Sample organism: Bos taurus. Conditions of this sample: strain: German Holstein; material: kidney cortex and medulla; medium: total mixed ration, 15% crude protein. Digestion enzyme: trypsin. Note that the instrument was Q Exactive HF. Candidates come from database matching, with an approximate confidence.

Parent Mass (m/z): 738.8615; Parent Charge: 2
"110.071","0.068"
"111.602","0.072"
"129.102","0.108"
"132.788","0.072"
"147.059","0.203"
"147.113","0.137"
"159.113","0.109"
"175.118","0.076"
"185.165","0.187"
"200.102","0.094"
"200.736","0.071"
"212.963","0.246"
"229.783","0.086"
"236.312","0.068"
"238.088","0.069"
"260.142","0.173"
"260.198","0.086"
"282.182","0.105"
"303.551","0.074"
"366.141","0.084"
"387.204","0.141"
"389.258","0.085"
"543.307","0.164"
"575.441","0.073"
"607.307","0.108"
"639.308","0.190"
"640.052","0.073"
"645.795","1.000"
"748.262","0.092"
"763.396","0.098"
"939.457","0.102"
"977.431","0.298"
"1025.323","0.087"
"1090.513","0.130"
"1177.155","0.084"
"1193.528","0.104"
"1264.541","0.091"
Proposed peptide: LVC[Propionamide]ISDYEQHAK, probability 0.90
Elemental formula: C64H101N17O21S
Theoretical neutral mass: 1475.7079 Da
Bond coverage: 3 of 11
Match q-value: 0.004
Protein match: (S)-2-hydroxy-acid oxidase (HAO1, E1BC79)
Protein positions: 5-16
Fragment ions: 110.071 (immonium H), 129.102 (y(1)-H2O), 147.113 (y(1)), 185.165 (a(2)), 387.204 (b(3)), 977.431 (y(8)), 1090.513 (y(9))